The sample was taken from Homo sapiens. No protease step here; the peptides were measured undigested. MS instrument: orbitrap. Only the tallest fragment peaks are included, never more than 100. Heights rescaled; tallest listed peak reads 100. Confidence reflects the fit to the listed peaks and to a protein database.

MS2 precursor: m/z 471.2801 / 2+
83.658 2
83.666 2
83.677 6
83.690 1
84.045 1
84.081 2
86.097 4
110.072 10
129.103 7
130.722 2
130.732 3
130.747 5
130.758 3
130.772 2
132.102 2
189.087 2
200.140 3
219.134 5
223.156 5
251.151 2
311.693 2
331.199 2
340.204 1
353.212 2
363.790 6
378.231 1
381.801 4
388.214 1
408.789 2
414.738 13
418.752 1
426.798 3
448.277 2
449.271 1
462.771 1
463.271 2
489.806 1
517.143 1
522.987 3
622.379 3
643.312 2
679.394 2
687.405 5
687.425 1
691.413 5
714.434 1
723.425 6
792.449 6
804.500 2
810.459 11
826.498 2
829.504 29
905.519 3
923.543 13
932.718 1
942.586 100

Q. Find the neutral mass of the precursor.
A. 940.546 Da, from (m/z − 1.00728) × 2.

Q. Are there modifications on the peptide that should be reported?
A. None.

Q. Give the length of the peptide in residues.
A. Number of residues: 8.

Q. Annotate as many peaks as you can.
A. y1 = 132.10 | y2 = 219.13 | y4 = 448.28 | y6 = 691.41 | y7 = 804.50 | b2 = 251.15 | b5 = 622.38 | b5++ = 311.69 | b6 = 723.43 | b7 = 810.46 | b6-H2O++ = 353.21 | b7-H2O = 792.45 | a2 = 223.16 | p-NH3++ = 462.77 | Imm-K-NH3 = 84.08 | Imm-L/I = 86.10 | Imm-H = 110.07

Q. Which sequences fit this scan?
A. HIRSKTSL - 99%

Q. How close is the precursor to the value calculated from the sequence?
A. Taking 471.2800 as the calculated m/z, the error equals +0.2 ppm.

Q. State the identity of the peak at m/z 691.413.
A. m/z 691.413 is identified as y6, representing the last 6 residues (RSKTSL), charge 1+.

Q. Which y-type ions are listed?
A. y1, y2, y4, y6 and y7.

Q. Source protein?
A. Granzyme K (GZMK, P49863), residues 136 to 143.